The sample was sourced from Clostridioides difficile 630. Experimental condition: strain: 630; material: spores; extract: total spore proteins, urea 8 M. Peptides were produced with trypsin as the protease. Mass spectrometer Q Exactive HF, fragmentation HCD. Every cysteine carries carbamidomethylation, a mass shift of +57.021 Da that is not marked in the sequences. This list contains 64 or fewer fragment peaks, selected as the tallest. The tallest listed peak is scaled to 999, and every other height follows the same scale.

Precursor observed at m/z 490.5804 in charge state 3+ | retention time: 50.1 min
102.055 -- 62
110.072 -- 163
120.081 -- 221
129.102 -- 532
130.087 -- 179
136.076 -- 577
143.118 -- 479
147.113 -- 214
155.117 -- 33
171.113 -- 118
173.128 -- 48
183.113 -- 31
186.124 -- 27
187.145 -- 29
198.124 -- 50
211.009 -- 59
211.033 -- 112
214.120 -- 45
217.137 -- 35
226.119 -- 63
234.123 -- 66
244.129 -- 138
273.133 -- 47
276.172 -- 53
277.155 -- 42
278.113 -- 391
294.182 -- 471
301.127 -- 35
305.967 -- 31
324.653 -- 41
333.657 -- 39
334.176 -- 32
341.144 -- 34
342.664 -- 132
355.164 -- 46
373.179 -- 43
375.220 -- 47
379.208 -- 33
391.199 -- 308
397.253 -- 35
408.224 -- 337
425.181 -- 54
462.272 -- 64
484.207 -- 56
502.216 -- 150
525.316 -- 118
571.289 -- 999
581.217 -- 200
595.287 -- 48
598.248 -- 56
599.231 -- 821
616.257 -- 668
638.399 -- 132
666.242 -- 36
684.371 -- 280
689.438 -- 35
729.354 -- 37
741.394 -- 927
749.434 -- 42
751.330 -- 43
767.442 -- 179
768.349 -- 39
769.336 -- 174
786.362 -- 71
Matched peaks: 102.055 = imm E | 120.081 = imm F | 129.102 = y1-18 | 130.087 = y1-17 | 136.076 = imm Y | 143.118 = int(IG-28) | 147.113 = y1 | 171.113 = int(IG) | 226.119 = b2-18 | 244.129 = b2 | 276.172 = y2-18 | 277.155 = y2-17 | 278.113 = int(YN) | 294.182 = y2 | 334.176 = y5-17^2 | 355.164 = b3-18 | 391.199 = y3-17 | 408.224 = y3 | 425.181 = int(YNF) | 484.207 = b4-18 | 502.216 = b4 | 571.289 = y4 | 598.248 = b5-18 | 599.231 = b5-17 | 616.257 = b5 | 684.371 = y5 | 741.394 = y6 | 768.349 = b7-18 | 769.336 = b7-17 | 786.362 = b7
What it could be:
  KDEENIGIYNFK (secure)
Molecular formula: C66H100N16O22 | Calculated monoisotopic mass: 1468.7198 Da | Precursor error: -0.3 ppm | Matched intensity: 80% | Bond coverage: 9 of 11 | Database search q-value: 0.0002 | Source protein: Copper amine oxidase domain-containing protein (CD630_05430, Q188Y8) | Protein positions: 220-231 | Order not fixed by the main ion series: K1-D2